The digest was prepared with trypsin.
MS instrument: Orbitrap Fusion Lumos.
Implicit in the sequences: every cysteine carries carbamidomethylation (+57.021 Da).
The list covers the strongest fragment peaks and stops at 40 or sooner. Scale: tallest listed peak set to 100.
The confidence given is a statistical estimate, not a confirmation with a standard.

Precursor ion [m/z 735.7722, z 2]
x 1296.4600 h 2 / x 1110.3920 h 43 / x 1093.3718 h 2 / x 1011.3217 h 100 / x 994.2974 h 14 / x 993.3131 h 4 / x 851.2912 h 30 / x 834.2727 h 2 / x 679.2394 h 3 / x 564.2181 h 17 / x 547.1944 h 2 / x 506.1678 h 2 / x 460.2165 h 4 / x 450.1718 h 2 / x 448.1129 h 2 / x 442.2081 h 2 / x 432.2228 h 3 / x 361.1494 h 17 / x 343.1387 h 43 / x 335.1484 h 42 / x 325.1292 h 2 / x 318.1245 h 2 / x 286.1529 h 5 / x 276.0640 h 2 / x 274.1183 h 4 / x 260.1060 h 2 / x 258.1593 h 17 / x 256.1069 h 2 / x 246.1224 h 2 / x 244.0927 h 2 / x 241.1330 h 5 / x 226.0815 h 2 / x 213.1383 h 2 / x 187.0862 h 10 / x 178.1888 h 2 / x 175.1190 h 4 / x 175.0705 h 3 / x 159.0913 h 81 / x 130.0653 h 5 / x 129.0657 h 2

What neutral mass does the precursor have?
Applying (m/z − 1.00728) × 2 yields 1469.530 Da.

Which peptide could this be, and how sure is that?
SSWVCDGDNDCR - near certain, 99%

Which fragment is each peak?
159.0913 (Imm-W) | 175.0705 (b2) | 175.1190 (y1) | 246.1224 (internal SW-CO) | 256.1069 (internal SW-H2O) | 258.1593 (internal WV-CO) | 260.1060 (internal VC) | 274.1183 (internal SW) | 276.0640 (internal CD) | 286.1529 (internal WV) | 318.1245 (y2-NH3) | 335.1484 (y2) | 343.1387 (b3-H2O) | 361.1494 (b3) | 432.2228 (a4) | 442.2081 (b4-H2O) | 448.1129 (internal CDGD) | 450.1718 (y3) | 460.2165 (b4) | 506.1678 (y8^2+) | 547.1944 (y4-NH3) | 564.2181 (y4) | 679.2394 (y5) | 834.2727 (y7-NH3) | 851.2912 (y7) | 993.3131 (y8-H2O) | 994.2974 (y8-NH3) | 1011.3217 (y8) | 1093.3718 (y9-NH3) | 1110.3920 (y9) | 1296.4600 (y10)